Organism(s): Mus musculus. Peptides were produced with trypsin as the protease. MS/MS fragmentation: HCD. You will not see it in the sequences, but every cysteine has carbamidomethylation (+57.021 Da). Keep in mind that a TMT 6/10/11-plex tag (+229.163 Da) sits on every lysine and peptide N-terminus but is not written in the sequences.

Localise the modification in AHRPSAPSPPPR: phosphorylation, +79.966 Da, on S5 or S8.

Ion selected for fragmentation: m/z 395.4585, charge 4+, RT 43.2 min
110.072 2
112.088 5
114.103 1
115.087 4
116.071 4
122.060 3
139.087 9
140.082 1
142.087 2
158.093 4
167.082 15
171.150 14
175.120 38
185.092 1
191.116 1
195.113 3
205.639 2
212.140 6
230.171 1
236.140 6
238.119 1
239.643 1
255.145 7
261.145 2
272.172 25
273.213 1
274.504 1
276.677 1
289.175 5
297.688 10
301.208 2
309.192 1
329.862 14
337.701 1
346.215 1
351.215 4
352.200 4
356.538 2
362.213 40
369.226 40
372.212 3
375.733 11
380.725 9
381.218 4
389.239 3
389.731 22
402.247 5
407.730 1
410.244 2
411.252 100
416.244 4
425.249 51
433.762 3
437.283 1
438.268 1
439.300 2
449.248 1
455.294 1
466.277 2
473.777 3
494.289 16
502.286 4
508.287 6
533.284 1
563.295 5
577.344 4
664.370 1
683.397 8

The modification is placed on S8, which gives AHRPSAPS(ph)PPPR. The signal assigned to b5++ at 389.731, b6++ at 425.249 and b7++ at 473.777 is compatible with S8 and not with S5.

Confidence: 95%
What each peak is: immonium H (110.072), immonium R-NH3 (112.088), y1-NH3+ (158.093), int. PS-H2O (167.082), y1+ (175.120), int. PS (185.092), int. PP (195.113), intact tag (230.171), y2-NH3+ (255.145), y2+ (272.172), a1+ (273.213), b3-NH3++ (289.175), b3++ (297.688), b1+ (301.208), b4-NH3++ (337.701), b4++ (346.215), y3-H2O+ (351.215), y3-NH3+ (352.200), y3+ (369.226), b5-H2O++ (380.725), b5-NH3++ (381.218), b5++ (389.731), b6-H2O++ (416.244), b6++ (425.249), b2+ (438.268), y4-NH3+ (449.248), y4+ (466.277), b7++ (473.777), b8-H3PO4++ (508.287), b3-NH3+ (577.344)